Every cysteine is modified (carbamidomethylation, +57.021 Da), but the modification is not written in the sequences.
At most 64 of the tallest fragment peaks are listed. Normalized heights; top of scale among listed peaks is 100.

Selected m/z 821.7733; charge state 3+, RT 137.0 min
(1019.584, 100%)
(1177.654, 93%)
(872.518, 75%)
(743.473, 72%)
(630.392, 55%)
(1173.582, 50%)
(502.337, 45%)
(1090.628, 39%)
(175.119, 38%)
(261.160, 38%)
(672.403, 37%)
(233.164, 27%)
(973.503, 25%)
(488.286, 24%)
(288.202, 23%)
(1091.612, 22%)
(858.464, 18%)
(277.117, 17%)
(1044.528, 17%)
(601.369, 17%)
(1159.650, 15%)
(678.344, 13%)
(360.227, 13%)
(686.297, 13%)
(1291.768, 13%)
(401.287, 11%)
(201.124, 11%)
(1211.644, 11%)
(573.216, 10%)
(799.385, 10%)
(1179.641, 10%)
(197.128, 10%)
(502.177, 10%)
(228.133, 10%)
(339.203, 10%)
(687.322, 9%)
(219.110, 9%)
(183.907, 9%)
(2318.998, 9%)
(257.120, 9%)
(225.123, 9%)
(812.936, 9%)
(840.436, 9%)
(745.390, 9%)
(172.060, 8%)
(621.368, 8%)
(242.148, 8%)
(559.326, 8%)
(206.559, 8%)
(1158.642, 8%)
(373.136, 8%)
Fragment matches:
y1+ +R	175.119
y2+ +L	288.202
y3+ +I	401.287
y4+ +T	502.337
y5+ +Q	630.392
y6+ +L	743.473
y7+ +E	872.518
y8+ +F	1019.584
y9+ +A	1090.628
y10+ +S	1177.654
b2+ +LF	261.160
b3+ +V	360.227
b4+ +Q	488.286
b5+ +L	601.369
b6+ +A	672.403
b8+ +GE	858.464
b9+ +D	973.503
b10+ +A	1044.528
b11+ +E	1173.582
y10-H2O+	1159.650
a2+	233.164
internal IS	201.124
internal VQ	228.133
internal QL	242.148
internal FE	277.117
internal AGED	373.136
Proposed sequence: LFVQLAGEDAEISAFELQTILR 99%
Calculated mass: 2462.3057 Da
Error: -3.1 ppm
Intensity explained: 78%
Bond coverage: 19 of 21
Precursor neutral mass: 2462.298 Da

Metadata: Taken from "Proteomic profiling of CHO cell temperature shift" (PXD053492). The sample under study is from Cricetulus griseus. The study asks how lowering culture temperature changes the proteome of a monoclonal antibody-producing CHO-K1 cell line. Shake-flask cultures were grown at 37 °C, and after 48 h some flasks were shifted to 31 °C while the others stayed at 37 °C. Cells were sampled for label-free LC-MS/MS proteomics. Digested with trypsin. How were the spectra acquired? On Orbitrap Eclipse, using HCD.